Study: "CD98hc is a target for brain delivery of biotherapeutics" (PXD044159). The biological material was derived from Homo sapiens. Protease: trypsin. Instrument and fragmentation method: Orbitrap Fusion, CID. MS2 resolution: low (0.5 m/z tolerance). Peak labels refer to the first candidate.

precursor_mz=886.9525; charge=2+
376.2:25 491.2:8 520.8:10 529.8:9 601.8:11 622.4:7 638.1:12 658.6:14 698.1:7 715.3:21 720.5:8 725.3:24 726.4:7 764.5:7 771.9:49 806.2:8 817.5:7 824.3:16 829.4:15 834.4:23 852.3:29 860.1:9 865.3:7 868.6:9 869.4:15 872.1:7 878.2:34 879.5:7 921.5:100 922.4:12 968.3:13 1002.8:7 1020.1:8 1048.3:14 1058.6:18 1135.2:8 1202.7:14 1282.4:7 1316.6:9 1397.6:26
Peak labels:
376.2: y1 +K[TMT6plex]
491.2: y2 +D
725.3: y4 +SF
824.3: y5 +V
921.5: y6 +P
1058.6: y7 +H
529.8: y7^2
1202.7: y9 +GS
601.8: y9^2
1316.6: y10 +N
658.6: y10^2
771.9: y12^2 +IL
829.4: y13^2 +D
715.3: b7
852.3: b8 +H
1048.3: b10 +PV
1282.4: b12 +SF
1397.6: b13 +D
520.8: y7-18^2
834.4: b8-18
878.2: precursor-18^2
726.4: y4 isotope
922.4: y6 isotope
What it could be:
1) DDILNGSHPVSFDK[TMT6plex] (prob. 99%)
Monoisotopic mass: 1771.8944 Da; Explained intensity: 77%; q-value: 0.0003; Source protein: Talin-1 (TLN1, Q9Y490); Location: 221-234; Species: Homo sapiens; Neutral mass: 1771.890 Da